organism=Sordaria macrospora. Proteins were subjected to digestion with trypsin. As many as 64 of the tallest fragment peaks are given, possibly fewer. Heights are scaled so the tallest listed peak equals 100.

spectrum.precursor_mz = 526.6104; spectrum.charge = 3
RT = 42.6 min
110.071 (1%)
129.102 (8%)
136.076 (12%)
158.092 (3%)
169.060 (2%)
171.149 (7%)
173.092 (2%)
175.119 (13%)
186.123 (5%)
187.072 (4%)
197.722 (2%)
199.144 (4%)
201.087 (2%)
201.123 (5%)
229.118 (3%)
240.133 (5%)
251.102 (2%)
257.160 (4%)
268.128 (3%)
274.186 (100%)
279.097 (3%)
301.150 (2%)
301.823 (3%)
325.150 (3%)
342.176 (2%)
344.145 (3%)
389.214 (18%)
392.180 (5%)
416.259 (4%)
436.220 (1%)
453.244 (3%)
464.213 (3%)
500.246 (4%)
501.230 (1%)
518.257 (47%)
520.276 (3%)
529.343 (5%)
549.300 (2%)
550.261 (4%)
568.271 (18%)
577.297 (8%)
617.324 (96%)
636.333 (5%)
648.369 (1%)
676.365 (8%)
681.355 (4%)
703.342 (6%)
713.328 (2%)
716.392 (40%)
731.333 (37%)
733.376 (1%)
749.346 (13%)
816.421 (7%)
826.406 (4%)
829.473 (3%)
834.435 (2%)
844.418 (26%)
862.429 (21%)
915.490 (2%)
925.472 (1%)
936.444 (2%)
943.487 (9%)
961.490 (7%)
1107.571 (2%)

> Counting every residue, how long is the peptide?
14 residues in total.

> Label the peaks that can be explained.
y1 +R: 175.119
y2 +V: 274.186
y3 +D: 389.214
y4 +E: 518.257
y5 +V: 617.324
y6 +V: 716.392
y7 +L: 829.473
y9 +DY: 1107.571
b2 +EG: 187.072
b7: 749.346
b8 +L: 862.429
b9 +V: 961.490
y1-NH3: 158.092
y2-NH3: 257.160
y4-H2O: 500.246
y4-NH3: 501.230
b2-H2O: 169.060
b3-H2O: 268.128
b4-H2O: 325.150
b5-H2O: 453.244
b6-H2O: 568.271
b7-H2O: 731.333
b8-H2O: 844.418
b9-H2O: 943.487
a8: 834.435
internal VV-CO: 171.149
internal GK: 186.123
internal VV: 199.144
internal VE-CO: 201.123
internal VE: 229.118
internal DY-CO: 251.102
internal DY: 279.097
internal GKD: 301.150
internal VED: 344.145
internal DYL: 392.180
internal GKDY: 464.213
internal KDYL: 520.276
imm. Y: 136.076

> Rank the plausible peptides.
EGVGKDYLVVEDVR, 99%

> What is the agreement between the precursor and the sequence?
The calculated m/z is 526.6105, so the error is -0.2 ppm.

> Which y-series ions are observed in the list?
y1, y2, y3, y4, y5, y6, y7 and y9.